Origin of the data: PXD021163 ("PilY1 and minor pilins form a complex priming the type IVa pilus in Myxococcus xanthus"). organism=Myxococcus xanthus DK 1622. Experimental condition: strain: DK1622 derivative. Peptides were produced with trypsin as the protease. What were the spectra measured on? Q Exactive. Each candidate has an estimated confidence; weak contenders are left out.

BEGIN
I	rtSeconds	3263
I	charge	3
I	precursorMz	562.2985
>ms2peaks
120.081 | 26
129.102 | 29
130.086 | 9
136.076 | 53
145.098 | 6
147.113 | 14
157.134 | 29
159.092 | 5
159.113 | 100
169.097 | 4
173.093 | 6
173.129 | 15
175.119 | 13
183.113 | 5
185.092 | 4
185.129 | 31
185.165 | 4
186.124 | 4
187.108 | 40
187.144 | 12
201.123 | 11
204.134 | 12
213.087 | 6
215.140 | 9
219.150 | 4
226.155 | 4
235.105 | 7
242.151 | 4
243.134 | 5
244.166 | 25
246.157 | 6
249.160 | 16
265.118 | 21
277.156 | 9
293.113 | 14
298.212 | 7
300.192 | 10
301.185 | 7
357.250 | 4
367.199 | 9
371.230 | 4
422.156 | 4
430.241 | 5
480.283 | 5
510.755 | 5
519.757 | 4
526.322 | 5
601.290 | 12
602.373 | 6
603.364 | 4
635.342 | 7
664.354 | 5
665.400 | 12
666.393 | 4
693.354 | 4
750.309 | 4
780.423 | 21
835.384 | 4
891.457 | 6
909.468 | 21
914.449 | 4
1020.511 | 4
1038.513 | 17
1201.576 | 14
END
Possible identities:
* SVIAIYEEN[Deamidated]GKLYGK (prob. 99%)
Explained intensity: 70%
Cleavages seen: 12 of 14
Assignments:
y_1 147.113
y_2 204.134
y_3 367.199
y_4 480.283
y_6 665.400
y_7 780.423
y_8 909.468
y_9 1038.513
y_9^2+ 519.757
y_10 1201.576
y_10^2+ 601.290
y_12^2+ 693.354
b_2 187.108
b_3 300.192
b_4 371.230
y_1-18 129.102
y_1-17 130.086
y_2-18 186.124
y_8-18 891.457
y_9-18 1020.511
y_9-18^2+ 510.755
b_2-18 169.097
a_2 159.113
int. IA-28 157.134
int. IA 185.129
int. IY-28 249.160
int. YE-28 265.118
int. IY 277.156
int. YE 293.113
int. IAI 298.212
int. YEE 422.156
imm Y 136.076